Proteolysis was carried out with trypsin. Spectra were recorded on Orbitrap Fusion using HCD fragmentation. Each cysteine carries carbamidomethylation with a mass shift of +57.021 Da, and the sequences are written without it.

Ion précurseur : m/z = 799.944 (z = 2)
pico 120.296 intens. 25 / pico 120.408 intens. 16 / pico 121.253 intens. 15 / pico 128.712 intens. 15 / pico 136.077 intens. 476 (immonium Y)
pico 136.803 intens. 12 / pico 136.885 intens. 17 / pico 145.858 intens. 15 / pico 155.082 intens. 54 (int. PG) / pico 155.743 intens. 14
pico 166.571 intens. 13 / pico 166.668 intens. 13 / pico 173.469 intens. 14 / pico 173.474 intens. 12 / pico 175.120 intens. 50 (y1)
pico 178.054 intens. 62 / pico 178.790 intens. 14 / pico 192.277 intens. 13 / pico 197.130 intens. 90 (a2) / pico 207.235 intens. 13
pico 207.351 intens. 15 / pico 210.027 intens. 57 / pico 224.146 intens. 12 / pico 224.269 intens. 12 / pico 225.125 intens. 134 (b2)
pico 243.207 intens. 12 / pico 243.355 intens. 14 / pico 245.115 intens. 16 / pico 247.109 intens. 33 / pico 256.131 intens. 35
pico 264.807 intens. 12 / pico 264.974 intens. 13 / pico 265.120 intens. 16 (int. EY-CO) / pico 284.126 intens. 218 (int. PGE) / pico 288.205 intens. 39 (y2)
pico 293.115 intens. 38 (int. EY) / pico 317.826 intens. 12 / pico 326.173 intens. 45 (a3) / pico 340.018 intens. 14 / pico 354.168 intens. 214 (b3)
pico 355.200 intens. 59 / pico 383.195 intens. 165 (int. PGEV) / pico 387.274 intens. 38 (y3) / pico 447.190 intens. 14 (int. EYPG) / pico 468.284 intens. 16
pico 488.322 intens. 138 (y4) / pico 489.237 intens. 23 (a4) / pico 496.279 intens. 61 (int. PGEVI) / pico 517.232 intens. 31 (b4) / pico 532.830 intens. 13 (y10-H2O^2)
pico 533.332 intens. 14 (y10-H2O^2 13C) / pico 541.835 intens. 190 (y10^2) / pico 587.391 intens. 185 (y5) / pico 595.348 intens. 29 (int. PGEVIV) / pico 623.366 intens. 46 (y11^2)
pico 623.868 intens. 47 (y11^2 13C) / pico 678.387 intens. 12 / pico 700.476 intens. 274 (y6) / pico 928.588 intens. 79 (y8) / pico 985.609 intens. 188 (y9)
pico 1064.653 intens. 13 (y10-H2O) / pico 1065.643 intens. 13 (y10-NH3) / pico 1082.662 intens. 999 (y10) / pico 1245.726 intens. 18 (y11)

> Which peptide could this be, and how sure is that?
(pyro)-QLEYPGEVIVTVIR 99%

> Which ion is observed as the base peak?
What appears at m/z 1082.662 is y10, namely the last 10 residues (PGEVIVTVIR), charge 1+.